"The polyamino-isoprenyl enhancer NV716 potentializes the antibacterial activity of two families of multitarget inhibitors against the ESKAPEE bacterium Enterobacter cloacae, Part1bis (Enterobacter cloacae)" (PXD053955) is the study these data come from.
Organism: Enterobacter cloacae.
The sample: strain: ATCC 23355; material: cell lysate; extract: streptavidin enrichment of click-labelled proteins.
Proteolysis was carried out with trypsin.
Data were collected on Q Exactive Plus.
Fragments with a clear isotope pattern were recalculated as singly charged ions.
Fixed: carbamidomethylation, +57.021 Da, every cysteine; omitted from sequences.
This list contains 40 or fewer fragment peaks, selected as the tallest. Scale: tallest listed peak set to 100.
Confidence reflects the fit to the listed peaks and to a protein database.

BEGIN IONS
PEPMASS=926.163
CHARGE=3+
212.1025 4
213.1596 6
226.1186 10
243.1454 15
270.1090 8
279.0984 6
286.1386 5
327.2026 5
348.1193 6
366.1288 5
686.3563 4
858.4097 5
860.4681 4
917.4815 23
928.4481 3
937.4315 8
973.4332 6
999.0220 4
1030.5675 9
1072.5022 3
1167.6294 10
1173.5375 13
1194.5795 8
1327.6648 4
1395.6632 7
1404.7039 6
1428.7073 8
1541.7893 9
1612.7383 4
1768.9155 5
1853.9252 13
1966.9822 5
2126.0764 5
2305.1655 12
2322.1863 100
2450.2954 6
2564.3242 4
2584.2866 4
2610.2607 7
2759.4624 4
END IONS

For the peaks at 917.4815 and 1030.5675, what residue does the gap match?
Gap 113.0860: leucine or isoleucine (L/I), residue mass 113.0841.

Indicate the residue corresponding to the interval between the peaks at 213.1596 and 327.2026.
For a gap of 114.0430, the match is asparagine (N), with residue mass 114.0429.

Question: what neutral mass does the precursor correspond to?
The m/z less the proton mass (1.00728), all multiplied by 3, is 2775.467 Da.

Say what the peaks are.
y9 860.47; y10 +G 917.48; y11 +L 1030.57; y12 +H 1167.63; y13 +C 1327.66; y14 +T 1428.71; y15 +I 1541.79; y17 +NI 1768.92; y19²⁺ +EV 999.02; y20 +E 2126.08; y22 +PV 2322.19; y23 +K 2450.30; y24 +N 2564.32; b2 +VL 213.16; b3 +N 327.20; y22-NH3 2305.17; internal NK 243.15

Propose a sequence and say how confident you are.
VLNKPVEEVNIITCHLGNGGSVSAIR 99%

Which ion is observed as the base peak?
m/z 2322.1863 is assigned as y22, that is, the last 22 residues (PVEEVNIITCHLGNGGSVSAIR), charge 1+.

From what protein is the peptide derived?
Acetate kinase (ackA, A0ABD0BSG2), residues 196 to 221.